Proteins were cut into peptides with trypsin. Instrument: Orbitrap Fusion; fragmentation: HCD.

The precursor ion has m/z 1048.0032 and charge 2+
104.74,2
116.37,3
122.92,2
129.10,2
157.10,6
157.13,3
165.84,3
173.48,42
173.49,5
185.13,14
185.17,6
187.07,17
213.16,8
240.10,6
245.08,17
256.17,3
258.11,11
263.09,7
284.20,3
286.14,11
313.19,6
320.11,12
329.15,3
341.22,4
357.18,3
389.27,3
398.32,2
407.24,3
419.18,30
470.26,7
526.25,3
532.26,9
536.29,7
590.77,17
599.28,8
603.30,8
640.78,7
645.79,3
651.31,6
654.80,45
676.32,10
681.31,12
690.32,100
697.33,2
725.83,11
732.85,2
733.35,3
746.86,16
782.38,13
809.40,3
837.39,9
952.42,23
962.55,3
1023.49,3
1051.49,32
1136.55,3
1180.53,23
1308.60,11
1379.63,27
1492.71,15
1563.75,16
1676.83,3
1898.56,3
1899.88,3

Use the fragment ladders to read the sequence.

Precursor m/z 1048.0032, charge 2+, neutral mass 2093.992 Da.

y-ion series, C-terminus onward, starting at 19.018 (water plus a proton):
y2 263.09: +244.07 = maybe D + E, or M(+15.99) + P; order not shown
y3 320.11: +57.02 = G
y4 419.18: +99.07 = V
y5 532.26: +113.08 = L/I
y6 603.30: +71.04 = A
Gap between the last y ion and the whole peptide (MH+): 1491.70 = unidentified residues

b ladder (N-terminus first), start = proton (1.007):
b ion 407.24: +406.23 = unidentified residues
b ion 536.29: +129.05 = E
b ion 651.31: +115.02 = D
b ion 837.39: +186.08 = W
b ion 952.42: +115.03 = D
b ion 1051.49: +99.07 = V
b ion 1180.53: +129.04 = E
b ion 1308.60: +128.07 = Q
b ion 1379.63: +71.03 = A
b ion 1492.71: +113.08 = L/I
b ion 1563.75: +71.04 = A
b ion 1676.83: +113.08 = L/I

That gives [406.23 Da]EDWDVEQALALVG[244.07 Da]; these steps do not settle the rest. Leu and Ile weigh the same, so both are written L.

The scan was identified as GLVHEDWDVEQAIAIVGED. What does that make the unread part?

406.23 Da is GLVH, whose residues add up to 406.233.
244.07 Da is ED, whose residues add up to 244.070.
The peptide's calculated mass is 2093.991 Da.

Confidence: 0.99
Peak annotations: 129.10 internal VG-CO; 157.10 internal VG; 157.13 internal AI-CO; 185.13 internal AI; 185.17 internal LV-CO; 187.07 internal GE; 213.16 internal LV; 240.10 internal EQ-H2O; 245.08 y2-H2O+; 256.17 internal AIA; 258.11 internal EQ; 263.09 y2+; 284.20 internal AIV; 286.14 internal VGE; 313.19 internal QAI; 320.11 y3+; 329.15 internal EQA; 341.22 internal AIVG; 357.18 internal VEQ; 407.24 b4+; 419.18 y4+; 526.25 b9++; 532.26 y5+; 536.29 b5+; 590.77 b10++; 603.30 y6+; 645.79 b11-H2O++; 651.31 b6+; 654.80 b11++; 681.31 b12-H2O++; 690.32 b12++; 746.86 b13++; 782.38 b14++; 809.40 a7+; 837.39 b7+; 952.42 b8+; 1023.49 a9+; 1051.49 b9+; 1180.53 b10+; 1308.60 b11+; 1379.63 b12+; 1492.71 b13+; 1563.75 b14+; 1676.83 b15+